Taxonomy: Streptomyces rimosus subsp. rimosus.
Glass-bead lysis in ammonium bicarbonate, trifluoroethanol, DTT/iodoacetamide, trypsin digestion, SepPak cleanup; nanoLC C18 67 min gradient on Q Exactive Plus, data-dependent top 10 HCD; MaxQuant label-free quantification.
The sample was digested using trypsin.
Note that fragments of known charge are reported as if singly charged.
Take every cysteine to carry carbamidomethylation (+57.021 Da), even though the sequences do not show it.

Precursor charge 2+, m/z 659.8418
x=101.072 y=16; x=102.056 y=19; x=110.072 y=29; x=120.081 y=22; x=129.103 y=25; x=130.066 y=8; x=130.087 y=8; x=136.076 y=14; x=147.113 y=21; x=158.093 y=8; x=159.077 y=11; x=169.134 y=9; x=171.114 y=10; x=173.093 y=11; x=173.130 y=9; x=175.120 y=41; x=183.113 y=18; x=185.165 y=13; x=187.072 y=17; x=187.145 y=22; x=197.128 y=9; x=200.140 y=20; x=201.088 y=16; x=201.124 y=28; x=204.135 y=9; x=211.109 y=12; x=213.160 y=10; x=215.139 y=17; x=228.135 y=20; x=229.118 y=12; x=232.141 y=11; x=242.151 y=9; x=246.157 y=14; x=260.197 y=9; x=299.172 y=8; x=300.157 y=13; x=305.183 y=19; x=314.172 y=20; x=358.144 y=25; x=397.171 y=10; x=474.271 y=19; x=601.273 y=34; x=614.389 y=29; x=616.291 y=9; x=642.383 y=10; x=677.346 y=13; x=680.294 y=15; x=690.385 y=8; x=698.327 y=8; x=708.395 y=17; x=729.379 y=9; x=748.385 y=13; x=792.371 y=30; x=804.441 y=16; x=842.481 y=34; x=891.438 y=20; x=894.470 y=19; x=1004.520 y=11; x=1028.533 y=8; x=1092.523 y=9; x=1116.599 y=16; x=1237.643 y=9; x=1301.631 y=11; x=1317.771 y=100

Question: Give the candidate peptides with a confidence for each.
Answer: EVM[Oxidation]TPMPLVTGK
Chance of being right: 99%

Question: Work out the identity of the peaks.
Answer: a1+ = 102.056, y1-H2O+ = 129.103, y1-NH3+ = 130.087, y1+ = 147.113, a2+ = 201.124, y2+ = 204.135, b2-H2O+ = 211.109, b2+ = 229.118, y3+ = 305.183, b3-H2O+ = 358.144, y6+ = 614.389, y8+ = 842.481

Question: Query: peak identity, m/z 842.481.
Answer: The signal at m/z 842.481 corresponds to y8+, namely the last 8 residues (PMPLVTGK), charge 1+.

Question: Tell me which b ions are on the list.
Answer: b2.